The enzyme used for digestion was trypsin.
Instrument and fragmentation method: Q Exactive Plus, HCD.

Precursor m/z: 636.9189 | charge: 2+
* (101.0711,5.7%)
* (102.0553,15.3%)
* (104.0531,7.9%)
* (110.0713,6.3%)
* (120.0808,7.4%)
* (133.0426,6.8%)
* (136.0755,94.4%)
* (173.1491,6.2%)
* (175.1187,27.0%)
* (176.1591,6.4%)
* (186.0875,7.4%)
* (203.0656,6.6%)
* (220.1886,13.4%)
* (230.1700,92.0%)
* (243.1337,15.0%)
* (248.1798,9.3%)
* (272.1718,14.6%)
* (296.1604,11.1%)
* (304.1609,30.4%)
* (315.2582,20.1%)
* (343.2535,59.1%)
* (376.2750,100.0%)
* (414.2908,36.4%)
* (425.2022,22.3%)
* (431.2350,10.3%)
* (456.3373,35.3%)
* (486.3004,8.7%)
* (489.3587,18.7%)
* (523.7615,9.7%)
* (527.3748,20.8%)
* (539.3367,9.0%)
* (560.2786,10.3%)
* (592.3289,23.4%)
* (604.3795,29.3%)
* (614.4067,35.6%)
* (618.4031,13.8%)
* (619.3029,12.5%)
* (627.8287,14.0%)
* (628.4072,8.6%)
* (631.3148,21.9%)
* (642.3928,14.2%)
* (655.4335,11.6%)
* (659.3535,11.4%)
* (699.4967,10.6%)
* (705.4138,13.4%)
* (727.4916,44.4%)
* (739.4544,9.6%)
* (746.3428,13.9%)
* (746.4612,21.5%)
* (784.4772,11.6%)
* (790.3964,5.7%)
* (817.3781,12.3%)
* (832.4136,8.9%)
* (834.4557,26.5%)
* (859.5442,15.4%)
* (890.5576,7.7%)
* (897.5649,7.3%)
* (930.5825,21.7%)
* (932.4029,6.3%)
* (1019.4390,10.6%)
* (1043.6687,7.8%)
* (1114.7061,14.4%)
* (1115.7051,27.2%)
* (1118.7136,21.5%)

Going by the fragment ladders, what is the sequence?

Precursor m/z = 636.9189, charge = 2+, neutral mass = 1271.823 Da.

From the C-terminus, the y series, with water plus one proton (19.018) as its origin:
y1 376.2750: +357.2572 = K(+229.16)
y2 489.3587: +113.0837 = L/I
y3 618.4031: +129.0444 = E
y4 746.4612: +128.0581 = Q
y5 859.5442: +113.0830 = L/I
y6 930.5825: +71.0383 = A
Mass difference, last y ion to MH+: 342.25 = L/I with the terminal +229.16

b ladder as read from the N-terminus, with a proton (1.007) as the base:
b1 343.2535: +342.2462 = L/I with the terminal +229.16
b2 414.2908: +71.0373 = A
b3 527.3748: +113.0840 = L/I
b4 655.4335: +128.0587 = Q
b5 784.4772: +129.0437 = E
b6 897.5649: +113.0877 = L/I
Between the last b ion and the whole peptide (MH+ - H2O): 357.26 = K(+229.16)

The peptide in the match is [TMT6plex]-LAIQELK[TMT6plex], at 1271.822 Da by calculation. These steps cannot tell L from I.

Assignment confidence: 99%
Interpreted peaks: [(101.0711, "imm. Q"), (102.0553, "imm. E"), (230.1700, "tag ion"), (315.2582, "a_1"), (343.2535, "b_1"), (376.2750, "y_1"), (414.2908, "b_2"), (489.3587, "y_2"), (527.3748, "b_3"), (618.4031, "y_3"), (628.4072, "prec-NH3++"), (655.4335, "b_4"), (746.4612, "y_4"), (784.4772, "b_5"), (859.5442, "y_5"), (897.5649, "b_6"), (930.5825, "y_6")]